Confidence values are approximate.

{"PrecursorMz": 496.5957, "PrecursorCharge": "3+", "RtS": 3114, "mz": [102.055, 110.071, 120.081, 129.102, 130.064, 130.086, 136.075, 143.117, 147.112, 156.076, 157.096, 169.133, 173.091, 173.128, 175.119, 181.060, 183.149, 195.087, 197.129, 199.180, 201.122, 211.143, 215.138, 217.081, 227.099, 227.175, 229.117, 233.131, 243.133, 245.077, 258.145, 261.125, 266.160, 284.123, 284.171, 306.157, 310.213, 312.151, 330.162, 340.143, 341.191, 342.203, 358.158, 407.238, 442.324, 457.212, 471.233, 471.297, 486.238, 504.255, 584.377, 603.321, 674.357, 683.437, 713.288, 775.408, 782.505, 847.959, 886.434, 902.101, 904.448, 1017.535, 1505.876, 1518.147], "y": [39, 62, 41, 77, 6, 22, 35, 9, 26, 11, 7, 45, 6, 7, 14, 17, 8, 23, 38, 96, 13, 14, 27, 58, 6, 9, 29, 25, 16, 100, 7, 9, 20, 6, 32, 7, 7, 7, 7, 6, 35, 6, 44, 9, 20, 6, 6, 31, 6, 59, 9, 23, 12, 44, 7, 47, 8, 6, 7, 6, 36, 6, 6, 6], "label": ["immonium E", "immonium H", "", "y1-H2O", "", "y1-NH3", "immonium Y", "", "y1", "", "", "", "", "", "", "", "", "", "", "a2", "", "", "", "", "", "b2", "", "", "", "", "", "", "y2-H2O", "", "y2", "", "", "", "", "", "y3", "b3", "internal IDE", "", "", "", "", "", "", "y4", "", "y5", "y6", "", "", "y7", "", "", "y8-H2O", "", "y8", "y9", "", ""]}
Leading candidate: IIDELETAVYGHK
Confidence: 0.99
PTMs: none
Share of listed intensity explained: 48%
Protein: AAA+ ATPase domain-containing protein (HMPREF9195_02125, A0AA87TE35)
Position in protein: 70-82
Precursor neutral mass: 1486.765 Da
Residues whose order the peaks leave open: none

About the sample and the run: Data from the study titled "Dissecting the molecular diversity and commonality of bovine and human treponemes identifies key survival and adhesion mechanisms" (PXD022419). Recorded for this sample: material: cell pellet. Enzymatic digestion was performed using trypsin. These spectra were measured on Q Exactive.